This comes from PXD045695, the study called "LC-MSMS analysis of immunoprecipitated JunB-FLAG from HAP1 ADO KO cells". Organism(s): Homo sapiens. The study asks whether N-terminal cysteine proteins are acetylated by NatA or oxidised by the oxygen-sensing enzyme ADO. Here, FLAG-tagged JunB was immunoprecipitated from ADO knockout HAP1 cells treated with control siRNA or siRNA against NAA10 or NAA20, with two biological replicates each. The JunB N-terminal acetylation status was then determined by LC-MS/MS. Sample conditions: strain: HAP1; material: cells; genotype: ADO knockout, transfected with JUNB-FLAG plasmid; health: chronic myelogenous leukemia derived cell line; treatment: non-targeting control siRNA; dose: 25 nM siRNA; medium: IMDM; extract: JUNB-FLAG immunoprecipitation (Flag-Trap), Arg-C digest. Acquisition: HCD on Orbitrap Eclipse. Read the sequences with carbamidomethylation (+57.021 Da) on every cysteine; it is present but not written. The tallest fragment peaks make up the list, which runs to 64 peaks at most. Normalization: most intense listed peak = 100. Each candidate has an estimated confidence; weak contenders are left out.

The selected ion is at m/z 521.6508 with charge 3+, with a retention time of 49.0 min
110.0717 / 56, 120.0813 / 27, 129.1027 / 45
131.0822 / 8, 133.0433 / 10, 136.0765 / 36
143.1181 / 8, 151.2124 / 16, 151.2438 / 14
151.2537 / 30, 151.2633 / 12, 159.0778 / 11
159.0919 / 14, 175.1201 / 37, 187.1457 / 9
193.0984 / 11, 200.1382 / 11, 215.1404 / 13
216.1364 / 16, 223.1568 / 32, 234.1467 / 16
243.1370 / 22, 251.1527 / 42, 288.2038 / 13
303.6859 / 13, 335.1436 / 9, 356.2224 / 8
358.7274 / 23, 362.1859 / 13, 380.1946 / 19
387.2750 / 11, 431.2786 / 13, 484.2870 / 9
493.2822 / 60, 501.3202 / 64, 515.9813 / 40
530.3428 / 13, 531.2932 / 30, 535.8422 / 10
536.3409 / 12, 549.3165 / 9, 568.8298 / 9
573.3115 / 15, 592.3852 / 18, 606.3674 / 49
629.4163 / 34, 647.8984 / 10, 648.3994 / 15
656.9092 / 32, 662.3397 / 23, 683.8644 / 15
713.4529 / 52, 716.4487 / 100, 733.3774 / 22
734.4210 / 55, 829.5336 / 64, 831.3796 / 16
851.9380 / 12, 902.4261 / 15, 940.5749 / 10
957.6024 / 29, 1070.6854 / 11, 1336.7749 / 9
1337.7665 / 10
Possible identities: {"HLEILQLSKNLVR": "99%"}
PTMs: none; Molecular formula: C70H123N21O19; Matched intensity: 65%; Bond coverage: 11 of 12; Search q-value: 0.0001; Protein match: Leucine-rich repeat-containing protein 4B (LRRC4B, Q9NT99); Neutral mass: 1561.931 Da; Stretches of unproven order: L11-V12
Peak annotations:
y1	175.1201
y3	387.2750
y4	501.3202
y5	629.4163
y6	716.4487
y6^2+	358.7274
y7	829.5336
y8	957.6024
y9	1070.6854
y9^2+	535.8422
y10^2+	592.3852
y11^2+	656.9092
y12^2+	713.4529
b2	251.1527
b3	380.1946
b4	493.2822
b5	606.3674
b5^2+	303.6859
b6	734.4210
y8-NH3	940.5749
y11-H2O^2+	647.8984
y11-NH3^2+	648.3994
b3-H2O	362.1859
a2	223.1568
precursor-NH3^3+	515.9813
internal-LE-CO	215.1404
internal-SK	216.1364
internal-LE	243.1370
internal-LEI	356.2224
imm(H)	110.0717
y9^2+ isotope	536.3409